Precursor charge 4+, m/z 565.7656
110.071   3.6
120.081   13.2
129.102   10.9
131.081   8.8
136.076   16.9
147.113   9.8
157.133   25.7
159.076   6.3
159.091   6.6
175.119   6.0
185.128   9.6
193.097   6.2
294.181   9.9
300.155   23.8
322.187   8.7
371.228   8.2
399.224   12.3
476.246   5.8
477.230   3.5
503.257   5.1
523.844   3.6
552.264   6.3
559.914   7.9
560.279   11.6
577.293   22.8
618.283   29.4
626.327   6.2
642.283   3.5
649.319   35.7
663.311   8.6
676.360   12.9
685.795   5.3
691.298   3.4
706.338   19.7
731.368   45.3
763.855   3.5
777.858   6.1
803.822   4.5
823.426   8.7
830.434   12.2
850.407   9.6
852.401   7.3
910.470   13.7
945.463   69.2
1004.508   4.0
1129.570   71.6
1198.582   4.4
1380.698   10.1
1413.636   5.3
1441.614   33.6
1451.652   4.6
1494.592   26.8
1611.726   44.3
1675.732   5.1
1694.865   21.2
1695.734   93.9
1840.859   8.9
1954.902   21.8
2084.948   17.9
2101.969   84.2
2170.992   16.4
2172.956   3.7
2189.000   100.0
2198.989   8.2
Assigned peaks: y1 147.113 | y2 294.181 | y4 552.264 | y5 649.319 | y6 706.338 | y10 1004.508 | y11 1198.582 | y15++ 852.401 | y16 1840.859 | y17 1954.902 | y18 2101.969 | y19 2189.000 | b2 159.076 | b12++ 685.795 | b13 1441.614 | b14++ 777.858 | b15 1611.726 | y1-H2O 129.102 | y18-NH3 2084.948 | y19-H2O 2170.992 | a2 131.081 | a13 1413.636 | int(AL-CO) 157.133 | int(AL) 185.128 | immonium H 110.071 | immonium F 120.081
Top hit: ASFNHFDKDH[+57.0215]GGALGPEEFK, medium

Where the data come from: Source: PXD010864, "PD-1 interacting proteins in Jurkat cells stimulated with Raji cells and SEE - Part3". The sample derives from Homo sapiens. Digestion of the proteins employed trypsin. Measured on Orbitrap Fusion Lumos. Multiply charged fragments may be listed at their singly charged m/z, since the data were charge-deconvoluted.